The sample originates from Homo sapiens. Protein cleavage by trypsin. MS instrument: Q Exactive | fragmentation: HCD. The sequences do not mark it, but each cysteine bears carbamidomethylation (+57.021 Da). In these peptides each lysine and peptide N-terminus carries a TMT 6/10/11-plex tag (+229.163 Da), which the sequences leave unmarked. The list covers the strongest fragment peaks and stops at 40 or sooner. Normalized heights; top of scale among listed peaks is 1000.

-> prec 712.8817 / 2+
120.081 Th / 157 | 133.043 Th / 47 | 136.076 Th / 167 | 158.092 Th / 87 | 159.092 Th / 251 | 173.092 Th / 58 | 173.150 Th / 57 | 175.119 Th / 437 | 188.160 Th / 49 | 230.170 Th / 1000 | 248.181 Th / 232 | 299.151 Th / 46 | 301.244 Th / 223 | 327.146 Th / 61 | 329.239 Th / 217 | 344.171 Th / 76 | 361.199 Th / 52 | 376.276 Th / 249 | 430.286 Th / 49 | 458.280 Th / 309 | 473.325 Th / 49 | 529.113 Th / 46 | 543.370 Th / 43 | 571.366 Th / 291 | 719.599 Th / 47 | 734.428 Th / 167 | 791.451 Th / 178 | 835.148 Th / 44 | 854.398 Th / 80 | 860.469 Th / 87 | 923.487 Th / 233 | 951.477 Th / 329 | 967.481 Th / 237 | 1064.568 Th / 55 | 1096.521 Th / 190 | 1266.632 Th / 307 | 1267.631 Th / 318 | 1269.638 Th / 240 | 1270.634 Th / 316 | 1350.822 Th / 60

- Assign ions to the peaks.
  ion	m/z
y1 +R	175.119
y2 +W	361.199
y6	854.398
y7 +L	967.481
y8 +E	1096.521
b1 +V	329.239
b2 +E	458.280
b3 +L	571.366
b4 +Y	734.428
b5 +G	791.451
b6 +C	951.477
b7 +L	1064.568
y1-NH3	158.092
y2-NH3	344.171
a1	301.244
a2	430.286
a3	543.370
a6	923.487
imm. C(cam)	133.043
imm. Y	136.076
imm. W	159.092
whole tag	230.170

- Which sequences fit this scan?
  VELYGCLWR
Conf.: confident, 99%

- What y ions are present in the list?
  y1, y2, y6, y7 and y8.